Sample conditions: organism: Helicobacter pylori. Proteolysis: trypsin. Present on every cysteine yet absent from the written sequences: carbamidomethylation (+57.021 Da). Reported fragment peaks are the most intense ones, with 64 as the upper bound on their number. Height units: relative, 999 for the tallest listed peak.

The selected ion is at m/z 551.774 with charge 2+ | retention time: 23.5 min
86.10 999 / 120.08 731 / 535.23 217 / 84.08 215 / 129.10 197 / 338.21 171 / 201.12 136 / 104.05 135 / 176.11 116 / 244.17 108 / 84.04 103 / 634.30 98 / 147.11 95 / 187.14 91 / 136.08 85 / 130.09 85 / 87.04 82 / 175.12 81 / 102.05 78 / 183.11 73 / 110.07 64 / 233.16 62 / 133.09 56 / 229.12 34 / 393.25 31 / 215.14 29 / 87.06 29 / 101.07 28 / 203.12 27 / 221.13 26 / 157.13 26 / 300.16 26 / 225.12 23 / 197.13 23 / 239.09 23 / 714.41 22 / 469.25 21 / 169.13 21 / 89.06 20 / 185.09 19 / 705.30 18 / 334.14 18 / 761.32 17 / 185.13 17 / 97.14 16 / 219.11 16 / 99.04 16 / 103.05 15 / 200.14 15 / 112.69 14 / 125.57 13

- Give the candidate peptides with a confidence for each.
  1. (-17.03)-QLLMVGGMDR, probability 98%

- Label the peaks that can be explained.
  86.10 is immonium L/I | 535.23 is y5 | 338.21 is b3 | 104.05 is immonium M | 84.04 is a1 | 634.30 is y6 | 175.12 is y1 | 101.07 is immonium Q | 225.12 is b2 | 197.13 is a2 | 469.25 is b4

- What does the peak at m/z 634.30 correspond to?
  Ion y6 is the peak at m/z 634.30: the last 6 residues (VGGMDR), charge 1+.